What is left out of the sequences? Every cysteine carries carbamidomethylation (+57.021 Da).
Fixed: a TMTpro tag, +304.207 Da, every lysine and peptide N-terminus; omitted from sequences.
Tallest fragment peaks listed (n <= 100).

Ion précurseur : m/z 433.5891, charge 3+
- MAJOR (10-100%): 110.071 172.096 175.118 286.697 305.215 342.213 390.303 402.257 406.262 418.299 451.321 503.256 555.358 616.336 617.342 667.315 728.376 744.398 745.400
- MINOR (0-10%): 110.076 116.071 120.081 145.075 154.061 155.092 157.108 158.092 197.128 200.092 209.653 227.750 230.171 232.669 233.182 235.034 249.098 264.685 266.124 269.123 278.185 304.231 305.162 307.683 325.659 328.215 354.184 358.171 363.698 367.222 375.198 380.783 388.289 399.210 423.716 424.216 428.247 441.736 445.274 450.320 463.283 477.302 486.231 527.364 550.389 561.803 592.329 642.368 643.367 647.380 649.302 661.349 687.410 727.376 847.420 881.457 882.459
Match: IHQLQAER
Probability: 99%
Next best: n/a
Theoretical neutral mass: 1297.7427 Da; Mass error: +2.1 ppm; Share of listed intensity explained: 53%; Measured neutral mass: 1297.745 Da; Residues the ladder does not order: A6-E7
Fragment matches: 110.071 H immonium, 157.108 y1-H2O, 158.092 y1-NH3, 175.118 y1, 266.124 internal-HQ, 278.185 b2²⁺, 305.215 tag ion, 342.213 b3²⁺, 358.171 y3-NH3, 363.698 y6-H2O²⁺, 375.198 y3, 390.303 a1, 418.299 b1, 486.231 y4-NH3, 503.256 y4, 527.364 a2, 555.358 b2, 616.336 y5, 727.376 y6-NH3, 744.398 y6, 881.457 y7

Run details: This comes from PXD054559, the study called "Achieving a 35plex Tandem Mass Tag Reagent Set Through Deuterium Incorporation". Sample origin: Homo sapiens. Recorded for this sample: material: cells. Cleavage enzyme: trypsin. Dissociation method: HCD.